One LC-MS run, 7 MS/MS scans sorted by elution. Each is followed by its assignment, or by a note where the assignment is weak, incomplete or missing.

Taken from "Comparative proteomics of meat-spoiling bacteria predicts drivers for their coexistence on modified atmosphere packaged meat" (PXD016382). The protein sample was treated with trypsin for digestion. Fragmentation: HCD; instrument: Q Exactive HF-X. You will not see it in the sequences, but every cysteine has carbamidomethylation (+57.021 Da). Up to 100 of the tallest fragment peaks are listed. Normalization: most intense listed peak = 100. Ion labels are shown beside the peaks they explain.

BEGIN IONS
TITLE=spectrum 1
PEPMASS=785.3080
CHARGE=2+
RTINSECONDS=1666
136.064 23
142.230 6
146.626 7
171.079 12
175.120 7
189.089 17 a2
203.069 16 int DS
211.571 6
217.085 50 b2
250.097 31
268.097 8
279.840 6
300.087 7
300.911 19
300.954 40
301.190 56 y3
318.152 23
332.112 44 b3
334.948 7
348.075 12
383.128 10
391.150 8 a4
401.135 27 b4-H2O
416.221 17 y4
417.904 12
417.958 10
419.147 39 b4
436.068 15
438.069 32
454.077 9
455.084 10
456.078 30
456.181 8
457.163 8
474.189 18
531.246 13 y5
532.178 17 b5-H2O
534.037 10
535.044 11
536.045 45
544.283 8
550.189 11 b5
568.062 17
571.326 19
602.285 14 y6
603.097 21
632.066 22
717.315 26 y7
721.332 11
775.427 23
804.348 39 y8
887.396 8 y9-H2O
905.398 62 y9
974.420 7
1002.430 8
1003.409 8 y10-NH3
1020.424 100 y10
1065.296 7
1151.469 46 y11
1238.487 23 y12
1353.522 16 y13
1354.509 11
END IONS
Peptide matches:
- TDDSMDTSDADDGPK, confident, 99%
Formula: C59H92N16O32S
Share of listed intensity explained: 52%
Neutral mass: 1568.601 Da
Peptide ends: one end was not made by the enzyme
Order taken from the database: T1-D2, G13-K15

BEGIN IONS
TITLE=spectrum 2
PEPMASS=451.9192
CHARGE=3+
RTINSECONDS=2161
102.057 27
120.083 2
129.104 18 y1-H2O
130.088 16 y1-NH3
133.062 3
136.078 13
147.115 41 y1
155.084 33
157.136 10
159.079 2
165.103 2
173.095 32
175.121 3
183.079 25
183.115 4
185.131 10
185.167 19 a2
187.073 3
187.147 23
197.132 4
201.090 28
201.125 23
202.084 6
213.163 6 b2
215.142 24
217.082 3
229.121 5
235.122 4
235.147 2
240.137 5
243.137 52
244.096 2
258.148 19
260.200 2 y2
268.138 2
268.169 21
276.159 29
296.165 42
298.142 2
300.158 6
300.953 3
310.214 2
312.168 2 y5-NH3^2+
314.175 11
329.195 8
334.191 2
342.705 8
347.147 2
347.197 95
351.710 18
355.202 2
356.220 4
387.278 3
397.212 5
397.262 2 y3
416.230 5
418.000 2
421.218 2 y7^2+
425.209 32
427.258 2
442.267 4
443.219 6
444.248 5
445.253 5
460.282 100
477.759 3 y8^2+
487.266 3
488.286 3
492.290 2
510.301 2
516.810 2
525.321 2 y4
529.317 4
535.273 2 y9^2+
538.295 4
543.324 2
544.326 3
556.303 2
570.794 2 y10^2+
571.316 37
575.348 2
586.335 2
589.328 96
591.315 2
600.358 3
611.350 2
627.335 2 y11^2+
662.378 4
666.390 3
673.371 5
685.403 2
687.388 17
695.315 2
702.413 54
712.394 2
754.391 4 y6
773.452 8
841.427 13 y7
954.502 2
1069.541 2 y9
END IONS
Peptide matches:
- VLADISNDQHLK picked at isotope +1, probable, 90%
Formula: C58H97N17O20
Share of listed intensity explained: 11%
Neutral mass: 1352.736 Da (M+1 peak)
Order taken from the database: N7-D8

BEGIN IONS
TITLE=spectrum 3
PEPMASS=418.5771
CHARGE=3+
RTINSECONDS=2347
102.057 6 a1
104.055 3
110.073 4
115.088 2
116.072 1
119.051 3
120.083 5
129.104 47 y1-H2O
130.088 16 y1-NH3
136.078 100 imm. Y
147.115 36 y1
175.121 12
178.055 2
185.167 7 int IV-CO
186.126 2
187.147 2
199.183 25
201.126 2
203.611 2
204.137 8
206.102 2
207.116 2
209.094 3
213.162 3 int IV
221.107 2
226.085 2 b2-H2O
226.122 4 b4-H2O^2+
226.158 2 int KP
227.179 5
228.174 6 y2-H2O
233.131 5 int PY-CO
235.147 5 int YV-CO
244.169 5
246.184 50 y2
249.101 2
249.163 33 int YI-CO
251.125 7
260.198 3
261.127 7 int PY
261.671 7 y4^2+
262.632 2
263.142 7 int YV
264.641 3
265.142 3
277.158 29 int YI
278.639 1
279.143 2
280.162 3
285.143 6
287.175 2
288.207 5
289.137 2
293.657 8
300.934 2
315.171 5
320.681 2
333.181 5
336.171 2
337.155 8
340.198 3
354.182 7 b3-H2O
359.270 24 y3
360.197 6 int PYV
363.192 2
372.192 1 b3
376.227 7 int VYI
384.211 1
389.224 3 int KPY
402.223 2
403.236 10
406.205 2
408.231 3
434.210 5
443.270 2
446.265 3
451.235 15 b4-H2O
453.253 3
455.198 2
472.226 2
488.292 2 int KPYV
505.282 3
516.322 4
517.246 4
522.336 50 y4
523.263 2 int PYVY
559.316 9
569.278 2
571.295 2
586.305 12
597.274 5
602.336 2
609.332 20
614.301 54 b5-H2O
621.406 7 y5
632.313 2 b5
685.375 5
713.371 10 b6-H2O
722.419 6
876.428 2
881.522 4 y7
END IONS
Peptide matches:
- ENKPYVYIVK picked at isotope +1, confident, 99%
Formula: C60H93N13O16
Share of listed intensity explained: 67%
Neutral mass: 1252.709 Da (M+1 peak)
Order taken from the database: E1-K3, P4-Y5

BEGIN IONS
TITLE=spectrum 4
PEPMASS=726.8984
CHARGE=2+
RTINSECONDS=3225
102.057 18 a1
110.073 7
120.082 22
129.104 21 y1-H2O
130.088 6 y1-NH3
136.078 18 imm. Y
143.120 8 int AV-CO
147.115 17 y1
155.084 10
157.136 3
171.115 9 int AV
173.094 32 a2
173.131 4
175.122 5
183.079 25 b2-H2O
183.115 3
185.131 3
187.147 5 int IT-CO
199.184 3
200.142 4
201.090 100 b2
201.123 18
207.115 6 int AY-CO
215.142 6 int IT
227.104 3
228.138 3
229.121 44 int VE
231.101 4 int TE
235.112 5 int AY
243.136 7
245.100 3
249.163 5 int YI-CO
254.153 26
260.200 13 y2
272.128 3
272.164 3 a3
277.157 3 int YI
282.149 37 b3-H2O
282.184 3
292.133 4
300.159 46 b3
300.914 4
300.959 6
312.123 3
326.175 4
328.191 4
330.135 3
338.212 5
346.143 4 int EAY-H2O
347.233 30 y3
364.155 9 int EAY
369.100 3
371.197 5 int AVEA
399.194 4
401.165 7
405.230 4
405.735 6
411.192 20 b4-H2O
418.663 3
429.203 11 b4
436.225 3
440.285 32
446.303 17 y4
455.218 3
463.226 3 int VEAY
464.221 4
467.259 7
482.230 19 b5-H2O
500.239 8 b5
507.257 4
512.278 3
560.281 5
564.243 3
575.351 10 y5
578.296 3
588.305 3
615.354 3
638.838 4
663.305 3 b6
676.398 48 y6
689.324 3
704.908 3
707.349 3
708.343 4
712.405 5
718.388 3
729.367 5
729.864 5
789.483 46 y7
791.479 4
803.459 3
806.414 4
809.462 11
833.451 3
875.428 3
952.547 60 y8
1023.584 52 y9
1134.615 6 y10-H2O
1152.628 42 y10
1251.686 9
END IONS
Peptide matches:
- EAVEAYITEVSLK picked at isotope +1, confident, 99%
Formula: C65H106N14O23
Share of listed intensity explained: 71%
Neutral mass: 1451.782 Da (M+1 peak)
Order taken from the database: E1-A2

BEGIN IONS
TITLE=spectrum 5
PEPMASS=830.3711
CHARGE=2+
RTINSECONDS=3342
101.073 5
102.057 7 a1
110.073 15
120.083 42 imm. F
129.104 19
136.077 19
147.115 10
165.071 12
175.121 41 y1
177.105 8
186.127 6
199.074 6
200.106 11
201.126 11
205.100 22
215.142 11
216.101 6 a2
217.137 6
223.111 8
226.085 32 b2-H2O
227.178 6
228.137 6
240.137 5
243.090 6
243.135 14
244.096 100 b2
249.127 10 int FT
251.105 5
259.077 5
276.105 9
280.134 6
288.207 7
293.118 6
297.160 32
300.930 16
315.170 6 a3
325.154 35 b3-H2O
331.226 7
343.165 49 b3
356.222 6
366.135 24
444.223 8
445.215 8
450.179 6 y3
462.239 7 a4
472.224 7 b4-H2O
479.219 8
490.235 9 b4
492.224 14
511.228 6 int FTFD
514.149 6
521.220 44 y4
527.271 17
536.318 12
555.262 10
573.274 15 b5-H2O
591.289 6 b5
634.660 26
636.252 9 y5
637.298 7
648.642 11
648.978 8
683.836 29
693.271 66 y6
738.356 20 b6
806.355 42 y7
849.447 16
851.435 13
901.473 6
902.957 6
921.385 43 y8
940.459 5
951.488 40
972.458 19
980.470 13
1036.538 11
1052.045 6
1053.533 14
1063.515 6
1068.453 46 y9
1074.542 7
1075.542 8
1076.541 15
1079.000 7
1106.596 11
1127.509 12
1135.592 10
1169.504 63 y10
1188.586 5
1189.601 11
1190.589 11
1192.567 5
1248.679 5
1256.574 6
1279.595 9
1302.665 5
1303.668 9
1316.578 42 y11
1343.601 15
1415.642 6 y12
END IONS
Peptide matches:
- ENVFTFDIGDACDR picked at isotope +1, confident, 99%
Formula: C70H103N19O26S
Share of listed intensity explained: 49%
Neutral mass: 1658.728 Da (M+1 peak)
Order taken from the database: E1-N2, C12-D13

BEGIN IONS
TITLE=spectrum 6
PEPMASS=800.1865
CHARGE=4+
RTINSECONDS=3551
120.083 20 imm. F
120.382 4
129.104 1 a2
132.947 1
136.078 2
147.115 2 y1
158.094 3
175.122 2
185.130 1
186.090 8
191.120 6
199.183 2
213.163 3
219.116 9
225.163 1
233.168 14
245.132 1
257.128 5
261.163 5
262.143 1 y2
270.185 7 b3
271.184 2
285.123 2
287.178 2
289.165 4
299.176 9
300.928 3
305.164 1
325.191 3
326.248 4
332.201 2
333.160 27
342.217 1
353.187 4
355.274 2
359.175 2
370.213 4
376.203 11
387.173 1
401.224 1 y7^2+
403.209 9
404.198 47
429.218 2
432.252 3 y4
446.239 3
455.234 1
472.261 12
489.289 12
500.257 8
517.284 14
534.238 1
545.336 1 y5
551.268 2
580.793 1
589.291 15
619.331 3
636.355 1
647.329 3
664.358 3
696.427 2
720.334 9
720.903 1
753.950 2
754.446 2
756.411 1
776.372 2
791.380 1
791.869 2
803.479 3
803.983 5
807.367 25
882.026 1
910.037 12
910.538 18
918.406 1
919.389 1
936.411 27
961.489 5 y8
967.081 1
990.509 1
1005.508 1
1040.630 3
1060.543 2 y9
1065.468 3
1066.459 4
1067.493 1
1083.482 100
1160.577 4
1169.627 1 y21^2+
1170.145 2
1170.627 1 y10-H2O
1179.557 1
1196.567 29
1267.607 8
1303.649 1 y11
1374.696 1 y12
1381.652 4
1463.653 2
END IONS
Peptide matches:
- VGIIGGTFN(+0.98)PPHIGHLVIADQVCQQLGLDK, likely, 70%
- VGIIGGTFNPPHIGHLVIADQVCQQLGLDK picked at isotope +1, unlikely, 20%
A deamidated peptide is hard to tell from a heavier isotope of the unmodified one.
Neutral mass: 3196.717 Da

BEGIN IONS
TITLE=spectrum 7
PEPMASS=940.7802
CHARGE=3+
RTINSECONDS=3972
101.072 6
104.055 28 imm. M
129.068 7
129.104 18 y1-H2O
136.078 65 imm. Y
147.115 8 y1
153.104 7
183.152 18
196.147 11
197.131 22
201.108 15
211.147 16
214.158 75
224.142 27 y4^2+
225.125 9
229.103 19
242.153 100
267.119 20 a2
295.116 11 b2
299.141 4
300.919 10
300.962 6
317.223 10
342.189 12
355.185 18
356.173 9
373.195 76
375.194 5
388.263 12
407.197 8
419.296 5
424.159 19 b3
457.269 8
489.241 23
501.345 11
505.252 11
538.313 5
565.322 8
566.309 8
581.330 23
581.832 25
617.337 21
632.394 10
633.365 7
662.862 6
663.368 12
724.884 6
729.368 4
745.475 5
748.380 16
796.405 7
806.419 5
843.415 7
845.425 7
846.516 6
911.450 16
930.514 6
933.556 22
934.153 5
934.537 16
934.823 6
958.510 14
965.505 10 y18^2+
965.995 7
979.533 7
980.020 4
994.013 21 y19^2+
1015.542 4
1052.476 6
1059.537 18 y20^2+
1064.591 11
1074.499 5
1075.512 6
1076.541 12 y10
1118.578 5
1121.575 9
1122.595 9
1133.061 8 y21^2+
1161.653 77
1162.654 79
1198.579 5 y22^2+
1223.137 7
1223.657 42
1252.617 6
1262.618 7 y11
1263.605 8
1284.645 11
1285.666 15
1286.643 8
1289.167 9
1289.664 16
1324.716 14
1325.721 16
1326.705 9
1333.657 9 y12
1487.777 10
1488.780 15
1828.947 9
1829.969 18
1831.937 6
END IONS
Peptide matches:
- MYEMFMGPLDSAIAWSENGLEGSRK picked at isotope +1, probable, 90%
Formula: C123H187N31O39S3
Share of listed intensity explained: 19%
Neutral mass: 2819.319 Da (M+1 peak)
Order taken from the database: M1-Y2, P8-I13, S16-E21, G22-R24